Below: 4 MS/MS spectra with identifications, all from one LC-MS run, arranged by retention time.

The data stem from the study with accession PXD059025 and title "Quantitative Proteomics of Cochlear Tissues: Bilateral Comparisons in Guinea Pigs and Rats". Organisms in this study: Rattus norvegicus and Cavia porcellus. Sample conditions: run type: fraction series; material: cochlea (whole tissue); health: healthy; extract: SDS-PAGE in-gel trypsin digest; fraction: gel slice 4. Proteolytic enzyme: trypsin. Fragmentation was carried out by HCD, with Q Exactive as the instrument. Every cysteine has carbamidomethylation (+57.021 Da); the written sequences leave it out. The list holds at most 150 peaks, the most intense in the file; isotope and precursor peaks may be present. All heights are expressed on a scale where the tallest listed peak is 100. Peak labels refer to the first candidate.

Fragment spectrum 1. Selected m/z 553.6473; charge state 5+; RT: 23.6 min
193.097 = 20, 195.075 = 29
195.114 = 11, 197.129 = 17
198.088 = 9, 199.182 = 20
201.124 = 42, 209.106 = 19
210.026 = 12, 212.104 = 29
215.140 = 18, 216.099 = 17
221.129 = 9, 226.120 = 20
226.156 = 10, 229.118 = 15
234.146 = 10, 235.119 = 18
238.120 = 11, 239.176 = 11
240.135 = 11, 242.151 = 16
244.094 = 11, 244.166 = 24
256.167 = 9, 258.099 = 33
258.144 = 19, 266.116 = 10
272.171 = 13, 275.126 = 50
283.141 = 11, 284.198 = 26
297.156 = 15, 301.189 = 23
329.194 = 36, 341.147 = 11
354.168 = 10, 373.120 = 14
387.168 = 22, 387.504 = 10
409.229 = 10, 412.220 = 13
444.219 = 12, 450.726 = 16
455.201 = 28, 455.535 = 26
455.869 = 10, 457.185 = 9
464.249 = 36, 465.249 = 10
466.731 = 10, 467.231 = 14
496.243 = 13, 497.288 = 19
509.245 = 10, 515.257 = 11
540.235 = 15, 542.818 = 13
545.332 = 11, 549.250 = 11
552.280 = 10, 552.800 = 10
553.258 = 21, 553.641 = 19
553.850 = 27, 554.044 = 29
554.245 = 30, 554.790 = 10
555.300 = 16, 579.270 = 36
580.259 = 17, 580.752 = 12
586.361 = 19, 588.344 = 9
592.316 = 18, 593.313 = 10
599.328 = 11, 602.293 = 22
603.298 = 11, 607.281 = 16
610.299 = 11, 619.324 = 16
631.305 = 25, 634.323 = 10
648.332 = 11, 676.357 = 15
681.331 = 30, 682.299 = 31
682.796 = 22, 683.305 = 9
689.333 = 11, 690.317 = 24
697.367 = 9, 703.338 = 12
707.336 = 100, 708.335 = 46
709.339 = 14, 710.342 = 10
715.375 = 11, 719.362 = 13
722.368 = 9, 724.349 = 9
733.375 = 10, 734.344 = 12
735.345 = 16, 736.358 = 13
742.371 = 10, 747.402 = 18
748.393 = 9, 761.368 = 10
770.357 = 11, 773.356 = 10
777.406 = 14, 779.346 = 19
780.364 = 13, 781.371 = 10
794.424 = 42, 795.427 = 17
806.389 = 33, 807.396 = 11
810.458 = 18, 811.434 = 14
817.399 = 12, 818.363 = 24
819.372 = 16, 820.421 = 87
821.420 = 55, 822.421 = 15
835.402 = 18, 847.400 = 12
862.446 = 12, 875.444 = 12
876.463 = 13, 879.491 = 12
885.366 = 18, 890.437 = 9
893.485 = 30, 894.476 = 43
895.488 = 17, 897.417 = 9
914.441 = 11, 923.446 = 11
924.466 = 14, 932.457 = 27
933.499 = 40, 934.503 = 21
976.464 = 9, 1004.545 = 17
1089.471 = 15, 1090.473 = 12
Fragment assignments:
707.336: y6
275.126: b2
708.335: y6 13C
682.299: b12++
455.201: b12+++
932.457: y8
455.535: b12+++ 13C
818.363: y7-NH3
690.317: y6-NH3
244.166: y2
301.189: y3
682.796: b12++ 13C
387.168: b10+++
835.402: y7
592.316: y5
580.259: b10++
819.372: y7-NH3 13C
709.339: y6 13C2
373.120: internal PCD
412.220: y4-NH3
817.399: y7-H2O
515.257: y9++
341.147: internal PQD
689.333: y6-H2O
283.141: internal QGP
914.441: y8-H2O
466.731: y8++
226.156: y2-H2O
387.504: b10+++ 13C
354.168: y6++
509.245: b4
710.342: y6 13C3
455.869: b12+++ 13C2
457.185: internal GFHD
Match: HHPHGHGFHDFGPCDPPQDYQGPK 90%
Calculated monoisotopic mass: 2763.1786 Da; Bonds covered: 11 of 23; Neutral mass: 2763.200 Da

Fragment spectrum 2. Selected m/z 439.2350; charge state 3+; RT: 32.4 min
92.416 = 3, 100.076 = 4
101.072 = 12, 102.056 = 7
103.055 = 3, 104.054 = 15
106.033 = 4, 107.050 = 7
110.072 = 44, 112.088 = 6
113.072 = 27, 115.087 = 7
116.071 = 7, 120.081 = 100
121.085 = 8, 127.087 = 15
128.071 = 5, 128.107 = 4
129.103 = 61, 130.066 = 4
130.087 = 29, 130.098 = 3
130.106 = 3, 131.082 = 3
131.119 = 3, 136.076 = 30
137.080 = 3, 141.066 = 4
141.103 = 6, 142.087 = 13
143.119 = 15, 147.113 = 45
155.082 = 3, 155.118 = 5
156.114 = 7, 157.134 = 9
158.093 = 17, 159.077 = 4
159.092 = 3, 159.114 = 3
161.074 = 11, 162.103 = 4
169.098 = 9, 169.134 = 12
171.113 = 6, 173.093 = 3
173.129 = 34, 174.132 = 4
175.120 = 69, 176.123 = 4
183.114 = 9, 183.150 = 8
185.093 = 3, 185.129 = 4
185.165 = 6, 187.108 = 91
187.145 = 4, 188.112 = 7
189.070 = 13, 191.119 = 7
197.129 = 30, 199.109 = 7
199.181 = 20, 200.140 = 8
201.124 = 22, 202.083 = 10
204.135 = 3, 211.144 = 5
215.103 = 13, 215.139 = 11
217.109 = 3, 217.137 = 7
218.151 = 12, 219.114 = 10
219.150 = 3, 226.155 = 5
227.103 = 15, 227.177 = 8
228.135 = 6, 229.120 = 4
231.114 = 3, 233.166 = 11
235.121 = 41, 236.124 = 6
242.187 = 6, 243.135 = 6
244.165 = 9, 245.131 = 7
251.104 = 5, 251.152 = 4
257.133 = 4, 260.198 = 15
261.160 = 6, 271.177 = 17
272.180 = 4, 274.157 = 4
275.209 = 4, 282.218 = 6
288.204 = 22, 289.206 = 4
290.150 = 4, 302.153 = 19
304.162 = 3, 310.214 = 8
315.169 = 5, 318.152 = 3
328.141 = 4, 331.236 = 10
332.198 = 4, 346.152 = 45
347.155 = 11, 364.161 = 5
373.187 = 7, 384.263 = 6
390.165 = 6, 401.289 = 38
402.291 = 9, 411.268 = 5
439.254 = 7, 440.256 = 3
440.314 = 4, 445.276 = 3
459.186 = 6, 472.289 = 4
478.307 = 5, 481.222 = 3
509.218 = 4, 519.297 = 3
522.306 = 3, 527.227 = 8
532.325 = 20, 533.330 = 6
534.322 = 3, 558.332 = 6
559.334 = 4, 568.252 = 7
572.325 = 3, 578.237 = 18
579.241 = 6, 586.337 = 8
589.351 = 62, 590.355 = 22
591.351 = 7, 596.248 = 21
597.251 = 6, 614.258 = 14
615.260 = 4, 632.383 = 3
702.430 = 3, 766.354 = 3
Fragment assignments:
175.120: y1
589.351: y5
346.152: b3-H2O
110.072: immonium H
235.121: b2
401.289: y3
136.076: immonium Y
590.355: y5 13C
288.204: y2
596.248: b5-H2O
532.325: y4
302.153: internal IGM
158.093: y1-NH3
271.177: y2-NH3
104.054: immonium M
614.258: b5
347.155: b3-H2O 13C
402.291: y3 13C
527.227: b4
102.056: immonium E
597.251: b5-H2O 13C
112.088: immonium R-NH3
236.124: b2 13C
390.165: internal PEY
533.330: y4 13C
384.263: y3-NH3
364.161: b3
615.260: b5 13C
272.180: y2-NH3 13C
509.218: b4-H2O
176.123: y1 13C
289.206: y2 13C
702.430: y6
137.080: immonium Y 13C
572.325: y5-NH3
217.109: b2-H2O
766.354: b7-H2O
Match: HPEYSIGMLLR 99%
Calculated monoisotopic mass: 1314.6754 Da; Bonds covered: 9 of 10; Neutral mass: 1314.683 Da

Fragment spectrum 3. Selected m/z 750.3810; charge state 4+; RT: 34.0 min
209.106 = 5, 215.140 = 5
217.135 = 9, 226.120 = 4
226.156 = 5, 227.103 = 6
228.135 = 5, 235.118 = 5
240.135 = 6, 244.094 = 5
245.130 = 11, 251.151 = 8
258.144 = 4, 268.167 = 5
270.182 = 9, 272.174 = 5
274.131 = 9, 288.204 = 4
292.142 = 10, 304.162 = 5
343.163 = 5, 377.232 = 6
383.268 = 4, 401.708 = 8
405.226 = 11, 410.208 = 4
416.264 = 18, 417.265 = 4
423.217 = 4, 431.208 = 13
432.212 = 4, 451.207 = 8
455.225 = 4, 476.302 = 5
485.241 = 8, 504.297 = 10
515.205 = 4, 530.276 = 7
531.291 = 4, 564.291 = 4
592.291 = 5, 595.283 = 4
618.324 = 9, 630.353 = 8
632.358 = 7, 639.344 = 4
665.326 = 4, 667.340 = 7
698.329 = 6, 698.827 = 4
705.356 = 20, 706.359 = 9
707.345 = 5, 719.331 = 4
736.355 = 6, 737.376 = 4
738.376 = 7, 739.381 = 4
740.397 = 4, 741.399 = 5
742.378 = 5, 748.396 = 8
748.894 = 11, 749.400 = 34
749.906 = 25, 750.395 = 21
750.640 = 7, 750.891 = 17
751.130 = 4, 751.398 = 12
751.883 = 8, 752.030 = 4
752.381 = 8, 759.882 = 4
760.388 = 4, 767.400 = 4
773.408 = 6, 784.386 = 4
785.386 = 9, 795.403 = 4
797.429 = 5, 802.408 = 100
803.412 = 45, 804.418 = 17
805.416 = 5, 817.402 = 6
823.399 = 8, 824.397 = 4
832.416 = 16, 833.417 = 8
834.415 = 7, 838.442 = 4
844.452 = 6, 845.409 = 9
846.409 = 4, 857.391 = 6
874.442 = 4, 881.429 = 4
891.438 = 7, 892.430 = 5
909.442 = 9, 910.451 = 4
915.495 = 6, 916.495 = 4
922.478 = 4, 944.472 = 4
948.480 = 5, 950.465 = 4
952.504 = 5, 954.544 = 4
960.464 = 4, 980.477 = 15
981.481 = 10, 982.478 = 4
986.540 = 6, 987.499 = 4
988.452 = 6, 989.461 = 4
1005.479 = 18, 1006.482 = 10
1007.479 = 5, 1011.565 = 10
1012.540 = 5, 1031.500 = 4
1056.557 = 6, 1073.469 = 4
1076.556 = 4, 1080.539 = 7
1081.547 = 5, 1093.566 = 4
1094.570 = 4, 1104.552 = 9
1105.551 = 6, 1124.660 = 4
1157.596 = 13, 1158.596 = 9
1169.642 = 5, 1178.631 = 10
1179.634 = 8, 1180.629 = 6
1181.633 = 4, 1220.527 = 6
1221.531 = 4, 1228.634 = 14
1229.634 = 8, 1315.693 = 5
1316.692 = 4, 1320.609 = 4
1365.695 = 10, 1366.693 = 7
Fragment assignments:
802.408: y7
803.412: y7 13C
705.356: y6
416.264: y3
1005.479: b10
804.418: y7 13C2
832.416: y23+++
1228.634: y12
1157.596: y11
431.208: internal PFW
245.130: internal PF
405.226: b4
504.297: b5
1006.482: b10 13C
292.142: b3
1365.695: y13
618.324: y5
274.131: b3-H2O
217.135: internal PF-CO
1104.552: b11
785.386: y7-NH3
706.359: y6 13C
1158.596: y11 13C
1229.634: y12 13C
401.708: y7++
251.151: internal HL
1366.693: y13 13C
738.376: internal PFWVHA
530.276: internal VPFW
667.340: internal PFWVH
632.358: b6
891.438: b9
377.232: a4
986.540: y9
988.452: b10-NH3
1105.551: b11 13C
915.495: y8
1007.479: b10 13C2
805.416: y7 13C3
209.106: internal HA
244.094: internal DQ
228.135: internal VQ
476.302: a5
235.118: internal PH
531.291: y4
423.217: internal WVH
288.204: y2
432.212: internal PFW 13C
916.495: y8 13C
417.265: y3 13C
989.461: b10-NH3 13C
739.381: internal PFWVHA 13C
1076.556: a11
Match: GPHLVQSDGNVPFWVHAGNAIPSSDQIR 99%
Calculated monoisotopic mass: 2997.4846 Da; Bonds covered: 18 of 27; Neutral mass: 2997.495 Da

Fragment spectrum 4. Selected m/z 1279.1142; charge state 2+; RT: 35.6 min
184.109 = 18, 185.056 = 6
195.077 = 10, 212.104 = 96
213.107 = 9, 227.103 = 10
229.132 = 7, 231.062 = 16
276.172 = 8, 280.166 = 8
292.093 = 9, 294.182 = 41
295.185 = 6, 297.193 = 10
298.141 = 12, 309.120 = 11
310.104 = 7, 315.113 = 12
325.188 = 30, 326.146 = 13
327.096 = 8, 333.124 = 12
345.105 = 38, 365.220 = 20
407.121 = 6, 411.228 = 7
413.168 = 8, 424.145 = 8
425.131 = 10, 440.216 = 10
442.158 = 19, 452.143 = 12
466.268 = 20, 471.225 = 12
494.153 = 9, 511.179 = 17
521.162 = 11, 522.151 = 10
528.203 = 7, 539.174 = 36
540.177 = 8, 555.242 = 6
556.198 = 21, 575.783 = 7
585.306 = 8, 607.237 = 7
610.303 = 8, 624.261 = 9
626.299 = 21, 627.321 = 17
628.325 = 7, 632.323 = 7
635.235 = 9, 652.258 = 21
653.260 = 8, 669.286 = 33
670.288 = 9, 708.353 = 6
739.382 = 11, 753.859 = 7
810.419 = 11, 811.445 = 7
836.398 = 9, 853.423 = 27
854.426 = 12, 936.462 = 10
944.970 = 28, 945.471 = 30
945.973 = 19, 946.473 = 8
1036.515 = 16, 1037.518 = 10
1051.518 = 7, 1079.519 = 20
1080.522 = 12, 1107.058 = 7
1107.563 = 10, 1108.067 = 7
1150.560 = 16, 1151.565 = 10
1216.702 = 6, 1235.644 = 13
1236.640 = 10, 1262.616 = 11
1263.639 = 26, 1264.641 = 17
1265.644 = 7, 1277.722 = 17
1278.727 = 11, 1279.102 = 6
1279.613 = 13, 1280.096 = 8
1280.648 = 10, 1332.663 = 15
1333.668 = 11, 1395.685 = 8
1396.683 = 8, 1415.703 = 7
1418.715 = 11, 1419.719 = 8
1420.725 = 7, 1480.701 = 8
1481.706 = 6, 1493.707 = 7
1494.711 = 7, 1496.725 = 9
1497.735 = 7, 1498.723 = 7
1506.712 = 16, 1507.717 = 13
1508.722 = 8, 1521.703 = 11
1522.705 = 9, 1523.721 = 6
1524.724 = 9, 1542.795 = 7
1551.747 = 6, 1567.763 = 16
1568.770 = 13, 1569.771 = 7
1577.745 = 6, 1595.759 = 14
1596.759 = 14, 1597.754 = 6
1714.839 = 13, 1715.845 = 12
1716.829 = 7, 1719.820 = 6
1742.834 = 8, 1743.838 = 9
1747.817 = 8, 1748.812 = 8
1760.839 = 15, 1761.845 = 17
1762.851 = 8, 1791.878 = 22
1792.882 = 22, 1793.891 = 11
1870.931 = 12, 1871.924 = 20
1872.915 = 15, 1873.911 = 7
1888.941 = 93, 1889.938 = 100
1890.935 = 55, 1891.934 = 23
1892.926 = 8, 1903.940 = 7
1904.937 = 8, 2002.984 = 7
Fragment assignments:
1889.938: y16 13C
212.104: internal NP
1888.941: y16
1890.935: y16 13C2
294.182: y2
345.105: b3
539.174: b5-NH3
669.286: b6
325.188: internal PNL
945.471: y16++ 13C
944.970: y16++
1891.934: y16 13C3
1792.882: y15 13C
1791.878: y15
652.258: b6-NH3
626.299: y5
556.198: b5
1871.924: y16-H2O 13C
466.268: y4
365.220: y3
442.158: b4
945.973: y16++ 13C2
184.109: internal NP-CO
1036.515: y9
231.062: b2
1872.915: y16-H2O 13C2
1279.613: prec++ 13C
326.146: internal NPN
333.124: internal CTA
471.225: internal PPFE
298.141: internal PEA
315.113: internal CTA-H2O
1870.931: y16-H2O
1521.703: b13
1793.891: y15 13C2
1418.715: y12
1262.616: y11
810.419: y7
739.382: y6
425.131: b4-NH3
227.103: internal PE
1107.563: y19++ 13C
1037.518: y9 13C
936.462: y16-NH3++
670.288: b6 13C
213.107: internal NP 13C
1522.705: b13 13C
1524.724: b13 13C3
424.145: b4-H2O
1419.719: y12 13C
540.177: b5-NH3 13C
276.172: y2-H2O
327.096: b3-H2O
946.473: y16++ 13C3
653.260: b6-NH3 13C
1107.058: y19++
1873.911: y16-H2O 13C3
1108.067: y19++ 13C2
528.203: a5
411.228: internal PEAL
1493.707: a13
1420.725: y12 13C2
1494.711: a13 13C
295.185: y2 13C
1279.102: prec++
1523.721: b13 13C2
Match: DDNPNLPPFERPEPEALCTAFK 99%
Calculated monoisotopic mass: 2556.1955 Da; Bonds covered: 15 of 21; Neutral mass: 2556.214 Da